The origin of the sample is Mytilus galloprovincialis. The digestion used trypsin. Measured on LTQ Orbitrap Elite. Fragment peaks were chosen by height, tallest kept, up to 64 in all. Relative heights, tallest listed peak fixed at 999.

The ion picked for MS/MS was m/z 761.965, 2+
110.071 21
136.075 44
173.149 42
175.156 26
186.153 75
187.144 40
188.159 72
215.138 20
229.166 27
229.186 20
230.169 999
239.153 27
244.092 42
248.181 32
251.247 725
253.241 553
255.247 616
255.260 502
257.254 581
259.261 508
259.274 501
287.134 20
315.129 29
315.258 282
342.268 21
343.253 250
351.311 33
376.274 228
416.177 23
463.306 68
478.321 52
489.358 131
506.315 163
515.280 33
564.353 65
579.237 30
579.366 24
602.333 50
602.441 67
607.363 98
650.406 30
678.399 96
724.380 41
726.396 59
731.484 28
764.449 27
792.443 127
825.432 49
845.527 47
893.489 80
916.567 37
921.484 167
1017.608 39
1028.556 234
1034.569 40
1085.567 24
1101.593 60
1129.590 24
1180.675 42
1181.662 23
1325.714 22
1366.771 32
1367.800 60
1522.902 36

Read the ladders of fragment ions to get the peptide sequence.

The precursor at m/z 761.965 with charge 2+ has a neutral mass of 1521.915 Da.

y-ion ladder, read starting at the C-terminus, from H2O plus a proton (19.018):
y1 376.274: +357.256 = K(+229.16)
y2 489.358: +113.084 = L/I
y3 602.441: +113.083 = L/I
y4 731.484: +129.043 = E
y5 845.527: +114.043 = N
y6 916.567: +71.040 = A
y7 1017.608: +101.041 = T
y8 1180.675: +163.067 = Y
Gap between the last y ion and the whole peptide (MH+): 342.25 = L/I with the terminal +229.16

The b series goes from the N-terminus, and its starting value is a proton (1.007):
b1 343.253: +342.246 = L/I with the terminal +229.16
b2 506.315: +163.062 = Y
b3 607.363: +101.048 = T
b4 678.399: +71.036 = A
b5 792.443: +114.044 = N
b6 921.484: +129.041 = E
b7 1034.569: +113.085 = L/I
Last b ion to MH+ minus water: 470.34 = maybe K(+229.16) + L/I; order not shown

The matched peptide is [TMT6plex]-IYTANEILK[TMT6plex], calculated mass 1521.917 Da. The masses do not tell L from I, so that choice is not read from the ladders.

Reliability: 99%
Fragment ions:
376.274: y1 +K[TMT6plex]
489.358: y2 +L
602.441: y3 +I
731.484: y4 +E
845.527: y5 +N
916.567: y6 +A
1017.608: y7 +T
1180.675: y8 +Y
343.253: b1 +[TMT6plex]-I
506.315: b2 +Y
607.363: b3 +T
678.399: b4 +A
792.443: b5 +N
921.484: b6 +E
1034.569: b7 +I
315.258: a1
478.321: a2
579.366: a3
650.406: a4
764.449: a5
893.489: a6
287.134: int. TAN
315.129: int. ANE
416.177: int. TANE
136.075: imm(Y)
230.169: whole tag